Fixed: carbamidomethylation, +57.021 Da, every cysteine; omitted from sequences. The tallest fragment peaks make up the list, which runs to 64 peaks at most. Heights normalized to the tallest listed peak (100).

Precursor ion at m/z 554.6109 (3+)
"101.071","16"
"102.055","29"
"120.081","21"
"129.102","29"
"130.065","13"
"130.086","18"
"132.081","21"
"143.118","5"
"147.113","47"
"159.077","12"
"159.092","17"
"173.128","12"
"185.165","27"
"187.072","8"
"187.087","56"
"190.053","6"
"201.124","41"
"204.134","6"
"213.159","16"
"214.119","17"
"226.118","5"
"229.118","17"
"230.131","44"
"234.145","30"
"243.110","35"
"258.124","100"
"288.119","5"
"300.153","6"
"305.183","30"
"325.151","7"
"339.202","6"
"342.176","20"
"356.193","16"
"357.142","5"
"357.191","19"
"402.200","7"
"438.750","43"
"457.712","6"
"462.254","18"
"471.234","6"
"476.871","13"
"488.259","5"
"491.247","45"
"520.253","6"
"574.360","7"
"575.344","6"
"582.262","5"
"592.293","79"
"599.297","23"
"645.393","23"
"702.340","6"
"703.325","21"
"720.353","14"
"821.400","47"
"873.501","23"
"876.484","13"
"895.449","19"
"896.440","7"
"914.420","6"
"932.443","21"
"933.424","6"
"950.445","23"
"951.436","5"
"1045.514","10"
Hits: {"AWVNQLETQTGEASK": 0.99}
Modifications: none
Elemental formula: C71H112N20O26
Precursor mass error: +3.1 ppm
Share of listed intensity explained: 63%
Bond coverage: 12 of 14
Neutral mass: 1660.811 Da
Peak identities:
101.071  Q immonium
102.055  E immonium
129.102  y1-18
130.086  y1-17
147.113  y1
159.077  TG internal
159.092  W immonium
187.072  GE internal
214.119  VN internal
230.131  a2
234.145  y2
243.110  NQ internal
258.124  b2
288.119  TGE internal
305.183  y3
342.176  VNQ internal
356.193  NQL internal
357.191  b3
402.200  y8-18(2+)
471.234  b4
491.247  y5
582.262  b5-17
592.293  y6
599.297  b5
702.340  y7-18
703.325  y7-17
720.353  y7
821.400  y8
932.443  y9-18
933.424  y9-17
950.445  y9
1045.514  y10-18

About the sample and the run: Sample species: Homo sapiens. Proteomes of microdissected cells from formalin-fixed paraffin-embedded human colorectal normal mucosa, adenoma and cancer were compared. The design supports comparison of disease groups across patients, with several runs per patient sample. Conditions of this sample: material: colorectal tissue, microdissected cells (FFPE); clinical group: adenoma. The protease used was trypsin. The experiment used HCD for fragmentation.